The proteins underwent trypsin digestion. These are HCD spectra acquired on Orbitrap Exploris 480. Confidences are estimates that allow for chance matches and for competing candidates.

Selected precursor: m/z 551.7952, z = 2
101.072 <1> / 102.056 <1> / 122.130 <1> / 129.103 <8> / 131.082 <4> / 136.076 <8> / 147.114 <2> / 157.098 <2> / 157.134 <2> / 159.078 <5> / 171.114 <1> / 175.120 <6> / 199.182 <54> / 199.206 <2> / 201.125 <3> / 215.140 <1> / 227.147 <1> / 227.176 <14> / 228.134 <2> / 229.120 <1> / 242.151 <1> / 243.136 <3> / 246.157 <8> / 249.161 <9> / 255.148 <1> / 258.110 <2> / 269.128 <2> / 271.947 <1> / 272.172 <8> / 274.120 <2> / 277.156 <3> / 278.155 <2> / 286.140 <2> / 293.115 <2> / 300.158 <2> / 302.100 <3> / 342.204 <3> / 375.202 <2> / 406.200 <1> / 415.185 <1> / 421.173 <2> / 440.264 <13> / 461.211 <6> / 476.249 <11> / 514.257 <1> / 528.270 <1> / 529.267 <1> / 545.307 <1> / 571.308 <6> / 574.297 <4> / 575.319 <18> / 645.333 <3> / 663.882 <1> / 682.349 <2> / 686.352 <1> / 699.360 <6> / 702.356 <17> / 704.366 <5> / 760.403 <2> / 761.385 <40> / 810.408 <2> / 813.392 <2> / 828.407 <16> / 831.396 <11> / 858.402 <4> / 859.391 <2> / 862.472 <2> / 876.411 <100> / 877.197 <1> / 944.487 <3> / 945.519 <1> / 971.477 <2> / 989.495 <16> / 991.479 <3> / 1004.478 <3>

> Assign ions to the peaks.
* 175.120 = y1 +R
* 246.157 = y2 +A
* 375.202 = y3 +E
* 476.249 = y4 +T
* 575.319 = y5 +V
* 704.366 = y6 +E
* 761.385 = y7 +G
* 876.411 = y8 +D
* 989.495 = y9 +L
* 227.176 = b2 +LL
* 342.204 = b3 +D
* 528.270 = b5 +GE
* 686.352 = y6-18
* 858.402 = y8-18
* 859.391 = y8-17
* 971.477 = y9-18
* 199.182 = a2
* 201.125 = int VT
* 229.120 = int LD
* 286.140 = int LDG
* 302.100 = int DGE
* 415.185 = int LDGE
* 102.056 = E immonium

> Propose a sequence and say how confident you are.
#1 LLDGEVTEAR (prob. 0.99)
Looks chimeric with: LYEQMPAPR/2 at m/z 552.78, with y2 272.172, b2 277.156, b3 406.200, y4 440.264, y5 571.308, y6 699.360, y7 828.407, y8 991.479